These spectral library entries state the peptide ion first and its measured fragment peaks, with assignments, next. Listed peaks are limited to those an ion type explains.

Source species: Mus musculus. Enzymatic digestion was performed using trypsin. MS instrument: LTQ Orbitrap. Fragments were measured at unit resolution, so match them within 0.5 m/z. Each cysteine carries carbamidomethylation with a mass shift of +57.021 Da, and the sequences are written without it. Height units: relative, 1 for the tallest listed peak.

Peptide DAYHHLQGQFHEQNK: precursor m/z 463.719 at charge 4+
159.11 = 0.059 (a_2+), 187.07 = 0.037 (b_2+), 494.55 = 0.112 (y_8++), 501.80 = 0.412 (y_12+++), 518.31 = 0.065 (y_4+), 556.25 = 1.000 (y_13+++), 569.48 = 0.112 (b_14+++), 624.32 = 0.030 (b_5+)
683.60 = 0.262 (y_11++)
How sure: almost certain